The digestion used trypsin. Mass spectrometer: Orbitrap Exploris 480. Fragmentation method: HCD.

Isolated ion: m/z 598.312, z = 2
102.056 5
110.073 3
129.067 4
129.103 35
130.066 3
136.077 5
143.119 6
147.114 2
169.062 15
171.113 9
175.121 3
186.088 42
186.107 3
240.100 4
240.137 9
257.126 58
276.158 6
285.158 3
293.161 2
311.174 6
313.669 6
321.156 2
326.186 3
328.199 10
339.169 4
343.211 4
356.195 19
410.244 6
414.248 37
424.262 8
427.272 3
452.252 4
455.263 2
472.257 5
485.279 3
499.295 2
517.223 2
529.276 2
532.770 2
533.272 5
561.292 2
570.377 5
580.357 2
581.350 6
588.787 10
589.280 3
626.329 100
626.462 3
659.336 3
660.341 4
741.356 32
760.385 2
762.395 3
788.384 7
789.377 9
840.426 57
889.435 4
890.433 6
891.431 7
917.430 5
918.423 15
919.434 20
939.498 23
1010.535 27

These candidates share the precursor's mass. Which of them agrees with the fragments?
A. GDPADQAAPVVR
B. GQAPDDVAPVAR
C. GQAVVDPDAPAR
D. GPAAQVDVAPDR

Pick C, GQAVVDPDAPAR. Matched b and y ions: 1 for A, 5 for B, 14 for C and 1 for D.

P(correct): 0.99
Fragment assignments: [(143.119, "int(AV-CO)"), (169.062, "b2-NH3+"), (171.113, "int(AV)"), (175.121, "y1+"), (186.088, "b2+"), (240.100, "b3-NH3+"), (240.137, "int(APA)"), (257.126, "b3+"), (313.669, "y6++"), (326.186, "y3-NH3+"), (328.199, "a4+"), (339.169, "b4-NH3+"), (343.211, "y3+"), (356.195, "b4+"), (414.248, "y4+"), (427.272, "a5+"), (455.263, "b5+"), (529.276, "y5+"), (561.292, "y11-NH3++"), (626.329, "y6+"), (741.356, "y7+"), (840.426, "y8+"), (939.498, "y9+"), (1010.535, "y10+")]